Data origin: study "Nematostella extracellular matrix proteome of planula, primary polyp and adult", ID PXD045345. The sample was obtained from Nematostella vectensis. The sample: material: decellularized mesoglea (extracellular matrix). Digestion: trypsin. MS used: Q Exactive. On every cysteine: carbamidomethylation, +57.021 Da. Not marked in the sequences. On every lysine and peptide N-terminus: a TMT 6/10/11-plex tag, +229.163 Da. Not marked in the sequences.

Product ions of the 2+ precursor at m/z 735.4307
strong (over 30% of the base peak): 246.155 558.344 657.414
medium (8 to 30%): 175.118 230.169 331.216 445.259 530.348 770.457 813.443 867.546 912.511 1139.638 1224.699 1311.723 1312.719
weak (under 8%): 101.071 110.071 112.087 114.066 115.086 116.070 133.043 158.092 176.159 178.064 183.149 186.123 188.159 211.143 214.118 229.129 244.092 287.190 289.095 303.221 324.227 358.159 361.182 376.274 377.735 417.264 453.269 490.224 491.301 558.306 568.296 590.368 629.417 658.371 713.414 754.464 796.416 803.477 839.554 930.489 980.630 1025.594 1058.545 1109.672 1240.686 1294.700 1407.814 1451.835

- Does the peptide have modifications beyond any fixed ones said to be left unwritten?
  Negative.

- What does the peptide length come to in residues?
  Peptide length = 11 residues.

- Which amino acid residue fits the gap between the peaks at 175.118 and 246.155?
  The gap equals 71.037 and corresponds to alanine (A), which has a residue mass of 71.037.

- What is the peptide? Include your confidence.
  TNIVPIIEDAR, 99%

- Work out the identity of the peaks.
  246.155 (y2) | 657.414 (b4) | 558.344 (b3) | 230.169 (cleaved tag) | 813.443 (y7) | 175.118 (y1) | 445.259 (b2) | 530.348 (a3) | 1224.699 (b9) | 867.546 (b6) | 331.216 (b1) | 912.511 (y8) | 1139.638 (y10) | 361.182 (y3) | 211.143 (internal PI) | 229.129 (y2-NH3) | 158.092 (y1-NH3) | 629.417 (a4) | 303.221 (a1) | 1025.594 (y9) | 568.296 (internal PIIED) | 183.149 (internal PI-CO) | 112.087 (immonium R-NH3) | 796.416 (y7-NH3) | 324.227 (internal PII) | 980.630 (b7) | 453.269 (internal PIIE) | 358.159 (internal IED) | 417.264 (a2) | 754.464 (b5) | 1109.672 (b8) | 839.554 (a6) | 490.224 (y4)

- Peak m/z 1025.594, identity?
  The signal at m/z 1025.594 is annotated y9: the last 9 residues (IVPIIEDAR), charge 1+.